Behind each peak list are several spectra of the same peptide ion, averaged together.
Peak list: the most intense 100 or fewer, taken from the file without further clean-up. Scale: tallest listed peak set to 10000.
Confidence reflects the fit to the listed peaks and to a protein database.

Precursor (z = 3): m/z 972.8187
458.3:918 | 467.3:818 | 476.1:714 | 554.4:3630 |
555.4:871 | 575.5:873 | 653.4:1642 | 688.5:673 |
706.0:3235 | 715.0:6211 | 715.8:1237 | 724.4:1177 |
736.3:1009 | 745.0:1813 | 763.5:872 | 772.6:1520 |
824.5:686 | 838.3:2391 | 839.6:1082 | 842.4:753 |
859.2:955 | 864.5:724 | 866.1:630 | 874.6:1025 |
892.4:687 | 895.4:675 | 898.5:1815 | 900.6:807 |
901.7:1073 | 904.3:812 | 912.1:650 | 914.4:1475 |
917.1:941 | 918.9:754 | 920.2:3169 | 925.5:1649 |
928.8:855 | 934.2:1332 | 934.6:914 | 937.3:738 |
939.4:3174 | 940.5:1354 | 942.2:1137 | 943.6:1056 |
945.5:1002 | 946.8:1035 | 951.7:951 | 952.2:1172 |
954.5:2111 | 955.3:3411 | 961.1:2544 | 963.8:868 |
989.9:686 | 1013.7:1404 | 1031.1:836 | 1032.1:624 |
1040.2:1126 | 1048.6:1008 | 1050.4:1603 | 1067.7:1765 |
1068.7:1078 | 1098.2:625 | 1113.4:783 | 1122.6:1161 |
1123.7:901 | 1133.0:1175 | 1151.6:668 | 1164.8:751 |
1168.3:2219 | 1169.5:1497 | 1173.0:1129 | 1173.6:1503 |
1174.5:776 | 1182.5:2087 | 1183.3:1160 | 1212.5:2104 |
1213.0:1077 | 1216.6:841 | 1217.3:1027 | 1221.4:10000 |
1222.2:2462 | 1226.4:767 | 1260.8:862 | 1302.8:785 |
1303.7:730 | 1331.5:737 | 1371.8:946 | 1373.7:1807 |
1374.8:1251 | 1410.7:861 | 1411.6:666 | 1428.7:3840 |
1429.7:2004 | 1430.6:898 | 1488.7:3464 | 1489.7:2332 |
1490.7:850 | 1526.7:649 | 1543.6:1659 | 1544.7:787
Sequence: ASGPYPTFTKPLIDPYTQTNAVSYER
Estimated confidence: near certain
Modified residues: none; Matched intensity: 48%; From protein: NURS complex subunit pir2 (pir2, O94326); Organism: Schizosaccharomyces pombe
Interpreted peaks:
- 467.3: y3
- 554.4: y4
- 653.4: y5
- 724.4: y6
- 838.3: y7
- 939.4: y8
- 1331.5: y11
- 1428.7: y12
- 715.0: y12²⁺
- 1543.6: y13
- 772.6: y13²⁺
- 934.2: y16²⁺
- 1048.6: y18²⁺
- 1221.4: y21²⁺
- 1302.8: y22²⁺
- 920.2: y24³⁺
- 476.1: b5
- 1260.8: b12
- 1373.7: b13
- 1488.7: b14
- 745.0: b14²⁺
- 1371.8: b25²⁺
- 1151.6: y10-NH3
- 1410.7: y12-H2O
- 1526.7: y13-NH3
- 904.3: b9-H2O
- 866.1: b16-H2O²⁺
- 1031.1: b19-H2O²⁺
- 1050.4: b10 or y9-NH3
- 1173.0: y20²⁺ or b22-H2O²⁺
- 555.4: y4 iso1
- 940.5: y8 iso1
- 1374.8: b13 iso1
- 1429.7: y12 iso1
- 1489.7: b14 iso1
- 1544.7: y13 iso1

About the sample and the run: Species sampled: Schizosaccharomyces pombe. Fragmented by CID. Fragment m/z values are accurate only to about 0.5.